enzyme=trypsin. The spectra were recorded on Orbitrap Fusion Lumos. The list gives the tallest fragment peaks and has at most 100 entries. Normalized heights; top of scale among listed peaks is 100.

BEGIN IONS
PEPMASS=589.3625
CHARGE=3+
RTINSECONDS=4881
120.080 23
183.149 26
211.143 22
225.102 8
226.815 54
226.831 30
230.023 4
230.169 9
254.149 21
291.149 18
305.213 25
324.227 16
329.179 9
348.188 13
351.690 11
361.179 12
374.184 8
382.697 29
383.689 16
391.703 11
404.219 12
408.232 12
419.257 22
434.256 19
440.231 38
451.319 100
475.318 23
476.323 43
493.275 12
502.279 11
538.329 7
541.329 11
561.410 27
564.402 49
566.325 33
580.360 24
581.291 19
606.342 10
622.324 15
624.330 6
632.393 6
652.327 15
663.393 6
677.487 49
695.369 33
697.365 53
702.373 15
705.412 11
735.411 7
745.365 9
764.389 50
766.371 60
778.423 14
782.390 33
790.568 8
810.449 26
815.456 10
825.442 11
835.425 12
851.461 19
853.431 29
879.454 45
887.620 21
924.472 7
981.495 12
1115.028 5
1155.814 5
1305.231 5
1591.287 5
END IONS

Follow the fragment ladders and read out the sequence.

A neutral mass of 1765.066 Da follows from the precursor at m/z 589.3625 with charge 3+.

y series, read from the C-terminus, beginning at water plus a proton (19.018):
y1 451.319: +432.301 = K(+304.21)
y2 564.402: +113.083 = L/I
y3 677.487: +113.085 = L/I
y4 790.568: +113.081 = L/I
y5 887.620: +97.052 = P
Step from the final y ion to the whole peptide (MH+): 878.45 = an unread stretch

Take a proton (1.007) as the start and read the b series from the N-terminus:
b1 434.256: +433.249 = E with the terminal +304.21
b2 581.291: +147.035 = M(+15.99)
b3 652.327: +71.036 = A
b4 766.371: +114.044 = N
b5 879.454: +113.083 = L/I

The matched sequence, [TMTpro]-EM[Oxidation]ANLPILLK[TMTpro], has a theoretical mass of 1765.067 Da. The ladders do not distinguish L from I.

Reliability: 0.99
Peak annotations: y1 = 451.319, y2 = 564.402, y3 = 677.487, y4 = 790.568, y5 = 887.620, b1 = 434.256, b2 = 581.291, b3 = 652.327, b4 = 766.371, b5 = 879.454, b4-CH4SO = 702.373, b5-CH4SO = 815.456, a3 = 624.330, a5 = 851.461, int LPI = 324.227, intact tag = 305.213